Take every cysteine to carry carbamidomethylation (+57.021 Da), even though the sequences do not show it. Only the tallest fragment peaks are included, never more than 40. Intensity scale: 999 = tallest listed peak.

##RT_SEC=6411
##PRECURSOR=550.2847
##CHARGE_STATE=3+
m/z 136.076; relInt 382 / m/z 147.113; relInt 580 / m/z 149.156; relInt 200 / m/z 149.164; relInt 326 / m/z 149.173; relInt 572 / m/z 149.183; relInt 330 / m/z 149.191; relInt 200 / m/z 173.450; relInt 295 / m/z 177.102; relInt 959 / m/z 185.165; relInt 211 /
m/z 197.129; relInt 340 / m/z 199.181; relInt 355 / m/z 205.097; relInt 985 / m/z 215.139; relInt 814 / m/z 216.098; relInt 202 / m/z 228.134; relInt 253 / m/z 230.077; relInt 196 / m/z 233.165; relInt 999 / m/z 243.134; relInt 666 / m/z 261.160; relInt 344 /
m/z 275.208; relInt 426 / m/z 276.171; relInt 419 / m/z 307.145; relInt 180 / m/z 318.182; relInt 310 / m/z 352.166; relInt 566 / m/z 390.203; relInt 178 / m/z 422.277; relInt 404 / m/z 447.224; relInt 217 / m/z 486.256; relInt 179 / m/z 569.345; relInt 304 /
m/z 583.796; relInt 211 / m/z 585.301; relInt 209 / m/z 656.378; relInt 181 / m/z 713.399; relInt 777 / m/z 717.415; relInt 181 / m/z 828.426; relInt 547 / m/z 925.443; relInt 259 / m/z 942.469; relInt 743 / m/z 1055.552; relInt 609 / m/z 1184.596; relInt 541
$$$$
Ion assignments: none
Suggested sequence: unassigned

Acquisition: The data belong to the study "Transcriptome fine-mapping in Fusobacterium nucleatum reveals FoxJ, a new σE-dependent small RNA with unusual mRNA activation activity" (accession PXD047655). Source organism: Fusobacterium nucleatum subsp. nucleatum ATCC 23726. Conditions of this sample: strain: ATCC 23726; material: cells; genome: NZ_CP028109.1. The proteins were cleaved with trypsin. The instrument in this experiment was Orbitrap Fusion; ions were fragmented by HCD.